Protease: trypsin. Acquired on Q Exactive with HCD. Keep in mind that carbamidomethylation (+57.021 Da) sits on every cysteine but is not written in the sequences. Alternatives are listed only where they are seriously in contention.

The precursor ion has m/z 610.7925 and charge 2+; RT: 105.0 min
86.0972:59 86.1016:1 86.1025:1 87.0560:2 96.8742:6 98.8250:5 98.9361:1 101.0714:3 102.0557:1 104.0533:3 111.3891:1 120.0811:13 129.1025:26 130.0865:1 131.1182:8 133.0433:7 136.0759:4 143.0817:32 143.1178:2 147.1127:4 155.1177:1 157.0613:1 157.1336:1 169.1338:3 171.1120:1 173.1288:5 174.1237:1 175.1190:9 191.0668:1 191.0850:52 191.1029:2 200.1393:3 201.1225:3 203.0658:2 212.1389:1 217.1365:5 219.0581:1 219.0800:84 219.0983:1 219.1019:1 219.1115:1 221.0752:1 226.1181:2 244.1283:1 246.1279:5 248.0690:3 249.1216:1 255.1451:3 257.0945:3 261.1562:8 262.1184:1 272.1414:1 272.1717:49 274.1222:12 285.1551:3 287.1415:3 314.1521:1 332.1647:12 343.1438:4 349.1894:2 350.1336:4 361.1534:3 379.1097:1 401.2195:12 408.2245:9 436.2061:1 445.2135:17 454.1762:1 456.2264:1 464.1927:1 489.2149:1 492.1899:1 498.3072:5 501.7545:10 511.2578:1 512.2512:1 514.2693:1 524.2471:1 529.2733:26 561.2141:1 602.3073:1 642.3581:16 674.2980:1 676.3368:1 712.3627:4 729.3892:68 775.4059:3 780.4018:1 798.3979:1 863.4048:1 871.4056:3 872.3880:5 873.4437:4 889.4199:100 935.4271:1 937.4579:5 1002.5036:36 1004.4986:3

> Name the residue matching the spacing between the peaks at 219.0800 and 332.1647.
The gap comes to 113.0847. The residue that fits is leucine or isoleucine (L/I), residue mass 113.0841.

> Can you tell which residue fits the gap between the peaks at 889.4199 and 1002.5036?
The observed gap, 113.0837, agrees with the residue mass of leucine or isoleucine (L/I), 113.0841.

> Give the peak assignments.
y_1 at 175.1190; y_2 at 272.1717; y_4 at 529.2733; y_5 at 642.3581; y_6 at 729.3892; y_7 at 889.4199; y_7(2+) at 445.2135; y_8 at 1002.5036; y_8(2+) at 501.7545; b_2 at 219.0800; b_3 at 332.1647; b_4 at 492.1899; y_2-NH3 at 255.1451; y_4-H2O at 511.2578; y_4-NH3 at 512.2512; y_6-NH3 at 712.3627; y_7-H2O at 871.4056; y_7-NH3 at 872.3880; y_7-H2O(2+) at 436.2061; b_3-H2O at 314.1521; b_5-H2O at 561.2141; b_6-H2O at 674.2980; a_2 at 191.0850; SI-CO internal at 173.1288; SI internal at 201.1225; IC-CO internal at 246.1279; CS internal at 248.0690; IC internal at 274.1222; ICS-H2O internal at 343.1438; ICS internal at 361.1534; CSIQ internal at 489.2149; immonium L/I at 86.0972; immonium Q at 101.0714; immonium E at 102.0557; immonium M at 104.0533; immonium C(cam) at 133.0433

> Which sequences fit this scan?
- SMICSIQEPR - 99%

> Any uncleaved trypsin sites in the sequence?
No site was missed.

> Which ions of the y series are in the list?
y1, y2, y4, y5, y6, y7 and y8.

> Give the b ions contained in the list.
b2, b3 and b4.

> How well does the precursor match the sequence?
Using the theoretical m/z of 610.7917, one obtains an error of +1.2 ppm.